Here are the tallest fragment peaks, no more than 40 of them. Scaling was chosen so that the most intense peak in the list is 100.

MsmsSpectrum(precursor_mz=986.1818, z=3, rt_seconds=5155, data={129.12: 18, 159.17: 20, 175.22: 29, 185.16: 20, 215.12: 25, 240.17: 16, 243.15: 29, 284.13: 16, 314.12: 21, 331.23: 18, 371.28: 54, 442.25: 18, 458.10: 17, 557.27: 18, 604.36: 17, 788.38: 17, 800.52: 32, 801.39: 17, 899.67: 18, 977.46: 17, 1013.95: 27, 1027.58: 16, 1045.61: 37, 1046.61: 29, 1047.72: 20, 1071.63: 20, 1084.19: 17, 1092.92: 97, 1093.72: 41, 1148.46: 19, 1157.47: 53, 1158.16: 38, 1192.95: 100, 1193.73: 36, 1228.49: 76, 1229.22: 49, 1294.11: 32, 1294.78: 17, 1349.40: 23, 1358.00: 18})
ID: LEQMAAEGTQFRPNVNVGVDITVAQLR
How sure: fairly high
Modifications: none
Elemental formula: C127H210N38O41S
Bond coverage: 10 of 26
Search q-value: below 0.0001
Species: Mycolicibacterium smegmatis
Observed mass: 2955.524 Da
Order not shown by the fragments: L1-E2, G8-T9, Q10-V17, G18-D20, I21-L26
Peaks accounted for: y1 = 175.22 | a2 = 215.12 | b2 = 243.15 | b3 = 371.28 | y7 = 800.52 | y7 M+1 = 801.39 | y18++ = 1013.95 | y10 = 1071.63 | y20++ = 1092.92 | y21++ = 1157.47 | y22++ = 1192.95 | y23++ = 1228.49 | y24++ = 1294.11 | y25++ = 1358.00

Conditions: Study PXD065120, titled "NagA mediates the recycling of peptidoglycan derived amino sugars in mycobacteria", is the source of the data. Organism(s): Mycolicibacterium smegmatis. Sample conditions: material: whole cells; medium: Middlebrook 7H9; time: mid-exponential phase (OD600 0.8); genotype: wild type. The proteins had been digested by trypsin. The peptides were measured on Orbitrap Fusion. Expect fragment mass errors of up to 0.5 m/z.